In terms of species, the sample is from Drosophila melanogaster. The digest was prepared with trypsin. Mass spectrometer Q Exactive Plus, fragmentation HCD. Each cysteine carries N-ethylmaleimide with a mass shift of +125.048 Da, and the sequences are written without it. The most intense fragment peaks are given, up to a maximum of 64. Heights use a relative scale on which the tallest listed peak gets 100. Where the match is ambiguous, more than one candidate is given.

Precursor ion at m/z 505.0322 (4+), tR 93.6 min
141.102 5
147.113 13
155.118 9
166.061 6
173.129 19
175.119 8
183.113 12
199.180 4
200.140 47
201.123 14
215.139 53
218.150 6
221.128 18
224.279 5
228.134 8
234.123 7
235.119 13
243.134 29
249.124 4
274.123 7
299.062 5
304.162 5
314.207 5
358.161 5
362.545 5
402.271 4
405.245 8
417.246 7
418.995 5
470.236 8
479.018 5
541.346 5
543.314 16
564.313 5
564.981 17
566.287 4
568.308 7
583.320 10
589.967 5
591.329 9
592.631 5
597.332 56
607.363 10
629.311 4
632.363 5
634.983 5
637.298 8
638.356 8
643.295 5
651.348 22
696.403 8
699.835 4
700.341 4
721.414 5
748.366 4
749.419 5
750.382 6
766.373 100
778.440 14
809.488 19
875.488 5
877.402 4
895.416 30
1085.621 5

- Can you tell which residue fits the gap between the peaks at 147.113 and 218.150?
  The gap is 71.037, which matches alanine (A), residue mass 71.037.

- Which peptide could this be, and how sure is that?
  NLPHNLDKPLDKTELAAK
Estimated confidence: 99%

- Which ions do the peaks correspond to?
  597.33 -> y16+++, 200.14 -> a2, 564.98 -> y15+++, 543.31 -> y10++, 201.12 -> y2-NH3, 778.44 -> y14++, 147.11 -> y1, 607.36 -> y11++, 405.25 -> y11+++, 228.13 -> b2, 218.15 -> y2, 1085.62 -> y10, 721.41 -> y13++, 362.55 -> y10+++, 632.36 -> y6, 875.49 -> y8, 402.27 -> y4
Likely also present: LEDSFIER, charge 2, m/z 504.75; its peaks: 175.12 -> y1, 243.13 -> b2, 304.16 -> y2, 358.16 -> b3, 417.25 -> y3, 564.31 -> y4, 651.35 -> y5, 766.37 -> y6, 895.42 -> y7